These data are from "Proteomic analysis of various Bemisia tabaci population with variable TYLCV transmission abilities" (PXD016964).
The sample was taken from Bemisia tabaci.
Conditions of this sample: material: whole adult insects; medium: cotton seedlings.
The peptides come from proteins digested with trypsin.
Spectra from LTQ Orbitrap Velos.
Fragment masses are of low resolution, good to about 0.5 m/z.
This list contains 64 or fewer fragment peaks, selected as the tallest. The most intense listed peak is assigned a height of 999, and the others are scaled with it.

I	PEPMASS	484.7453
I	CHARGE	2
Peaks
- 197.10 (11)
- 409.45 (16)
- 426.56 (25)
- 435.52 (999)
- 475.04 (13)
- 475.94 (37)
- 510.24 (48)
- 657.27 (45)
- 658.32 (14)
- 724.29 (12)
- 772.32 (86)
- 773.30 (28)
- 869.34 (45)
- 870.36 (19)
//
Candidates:
- VPDFTAYR [almost certain]
Modified residues: none | Matched intensity: 95% | Bond coverage: 4 of 7 | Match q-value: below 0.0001 | Taxon: Bemisia tabaci | Neutral mass: 967.476 Da | Residues the ladder does not order: T5-R8
Fragment matches: 197.10 b(2) | 435.52 y(7)^2 | 475.94 p-H2O^2 | 510.24 y(4) | 657.27 y(5) | 658.32 y(5) isotope | 772.32 y(6) | 773.30 y(6) isotope | 869.34 y(7) | 870.36 y(7) isotope